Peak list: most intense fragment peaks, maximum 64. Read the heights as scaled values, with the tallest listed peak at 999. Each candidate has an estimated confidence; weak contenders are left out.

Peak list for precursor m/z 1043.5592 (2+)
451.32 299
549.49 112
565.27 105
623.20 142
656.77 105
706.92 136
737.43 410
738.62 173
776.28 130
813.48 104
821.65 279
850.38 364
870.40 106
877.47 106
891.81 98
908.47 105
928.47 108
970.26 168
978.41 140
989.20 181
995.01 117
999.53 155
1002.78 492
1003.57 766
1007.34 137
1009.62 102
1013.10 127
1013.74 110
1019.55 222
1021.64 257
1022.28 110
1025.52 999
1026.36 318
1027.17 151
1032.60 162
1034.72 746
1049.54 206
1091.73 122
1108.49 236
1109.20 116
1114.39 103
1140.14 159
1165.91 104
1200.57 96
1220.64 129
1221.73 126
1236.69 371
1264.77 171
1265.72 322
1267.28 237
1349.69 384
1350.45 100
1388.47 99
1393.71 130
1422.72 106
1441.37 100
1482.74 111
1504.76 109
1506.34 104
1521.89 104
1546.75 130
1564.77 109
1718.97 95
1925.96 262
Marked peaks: {"y1": 451.32, "y4": 737.43, "y5": 850.38, "y7": 1049.54, "y9": 1265.72, "y10": 1393.71, "y11": 1521.89, "b2": 565.27, "b5": 908.47, "b7": 1108.49, "b8": 1236.69, "b9": 1349.69, "b11": 1564.77, "y7-NH3": 1032.60, "y11-NH3": 1504.76, "b6-H2O": 1019.55, "b11-H2O": 1546.75, "prec-H2O²⁺": 1034.72, "y4 13C": 738.62}
Candidates: {"[+304.2071]-EMQQSEAQINTAK[+304.2071]": "near certain, 99%"}
Modifications: a TMTpro tag on the N-terminus and a TMTpro tag on K13; Chemical formula: C75[13C]14H150N20[15N]4O30S; Calculated mass: 2085.1021 Da; Matched intensity: 37%; Backbone bonds with an ion: 10 of 12; Stretches of unproven order: E1-M2, N10-T11

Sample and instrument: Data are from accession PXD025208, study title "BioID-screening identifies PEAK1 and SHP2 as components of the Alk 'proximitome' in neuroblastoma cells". The sample was prepared from Homo sapiens. Conditions of this sample: strain: neuroblastoma cell line expressing inducible ALK-BirA*; material: cells; extract: streptavidin pull-down of biotinylated proteins. Peptides were produced with trypsin as the protease. Spectra from Orbitrap Fusion Lumos, fragmentation method CID. Fragment tolerance: 0.5 m/z.